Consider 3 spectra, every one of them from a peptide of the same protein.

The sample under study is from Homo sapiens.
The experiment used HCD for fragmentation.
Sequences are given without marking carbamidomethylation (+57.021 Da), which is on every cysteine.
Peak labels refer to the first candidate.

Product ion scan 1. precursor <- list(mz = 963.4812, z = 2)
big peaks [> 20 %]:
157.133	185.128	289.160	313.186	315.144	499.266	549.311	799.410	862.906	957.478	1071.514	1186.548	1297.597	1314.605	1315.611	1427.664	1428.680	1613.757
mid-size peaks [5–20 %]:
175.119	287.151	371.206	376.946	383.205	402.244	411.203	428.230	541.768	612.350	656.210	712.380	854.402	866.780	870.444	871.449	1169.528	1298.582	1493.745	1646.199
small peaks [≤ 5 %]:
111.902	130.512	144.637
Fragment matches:
157.133	a2
175.119	y1
185.128	b2
287.151	int QW-CO
289.160	y2
313.186	b3
315.144	int QW
402.244	y3
428.230	int IQW
499.266	b4
549.311	y4
612.350	b5
712.380	y5
799.410	y6
862.906	y14-NH3++
870.444	y7
957.478	y8
1071.514	y9
1169.528	y10-NH3
1186.548	y10
1314.605	y11
1315.611	y11 M+1
1613.757	y13
Candidates:
* AIQWLQDNSASYFLNR - 99%

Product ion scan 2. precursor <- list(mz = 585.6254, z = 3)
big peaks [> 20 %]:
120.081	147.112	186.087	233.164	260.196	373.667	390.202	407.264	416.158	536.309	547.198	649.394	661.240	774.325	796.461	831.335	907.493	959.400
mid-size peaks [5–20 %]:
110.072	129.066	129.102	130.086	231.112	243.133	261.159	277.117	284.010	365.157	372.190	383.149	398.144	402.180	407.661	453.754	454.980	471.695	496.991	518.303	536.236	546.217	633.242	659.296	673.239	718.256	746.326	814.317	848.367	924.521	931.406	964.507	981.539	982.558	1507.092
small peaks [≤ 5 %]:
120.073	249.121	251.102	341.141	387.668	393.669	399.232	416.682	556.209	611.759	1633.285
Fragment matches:
110.072	Imm-H
120.081	Imm-F
129.102	y1-H2O
130.086	y1-NH3
147.112	y1
186.087	int GQ
233.164	int FL-CO
243.133	int LE
251.102	a2
260.196	y2
261.159	int FL
277.117	int EF
372.190	int FLE-H2O
383.149	int HMN
387.668	b6++
390.202	int FLE
398.144	b3-H2O
407.264	y3
407.661	b7-NH3++
416.158	b3
453.754	y7-H2O++
471.695	b8-NH3++
518.303	y4-H2O
536.309	y4
546.217	int YHMN
547.198	b4
633.242	a5
649.394	y5
661.240	b5
746.326	a6
774.325	b6
796.461	y6
814.317	b7-NH3
831.335	b7
907.493	y7-NH3
924.521	y7
931.406	a8
959.400	b8
964.507	y8-NH3
981.539	y8
Candidates:
* DYHMNLGQFLEFLK - 99%

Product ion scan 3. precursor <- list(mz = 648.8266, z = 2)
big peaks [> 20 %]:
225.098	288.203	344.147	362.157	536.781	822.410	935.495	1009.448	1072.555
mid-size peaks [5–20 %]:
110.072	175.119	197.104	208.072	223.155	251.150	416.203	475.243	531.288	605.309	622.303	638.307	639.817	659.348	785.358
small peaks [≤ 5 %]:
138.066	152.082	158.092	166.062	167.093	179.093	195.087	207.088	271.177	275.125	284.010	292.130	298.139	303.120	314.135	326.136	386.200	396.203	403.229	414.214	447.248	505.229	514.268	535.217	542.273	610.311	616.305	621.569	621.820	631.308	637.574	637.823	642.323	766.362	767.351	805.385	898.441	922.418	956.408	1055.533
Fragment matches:
110.072	Imm-H
158.092	y1-NH3
175.119	y1
197.104	a2
207.088	b2-H2O
223.155	int HI-CO
225.098	b2
251.150	int HI
271.177	y2-NH3
275.125	int HH
288.203	y2
292.130	int YQ
344.147	b3-H2O
362.157	b3
386.200	y3-NH3
403.229	y3
414.214	int HIY
447.248	a4
475.243	b4
505.229	b8++
514.268	y4-NH3
531.288	y4
535.217	int YQQD
536.781	y8++
542.273	int HIYQ
605.309	y9++
610.311	a5
638.307	b5
639.817	precursor-H2O++
642.323	y5-NH3
659.348	y5
766.362	b6
805.385	y6-NH3
822.410	y6
935.495	y7
1009.448	b8
1055.533	y8-NH3
1072.555	y8
Candidates:
* SHHIYQQDLR - 99%

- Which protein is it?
  RWD domain-containing protein 2A (RWDD2A, Q9UIY3).

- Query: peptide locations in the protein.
  AIQWLQDNSASYFLNR (123-138), SHHIYQQDLR (162-171), DYHMNLGQFLEFLK (258-271).

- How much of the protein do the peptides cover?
  In residues: 40 of 292, or 14%.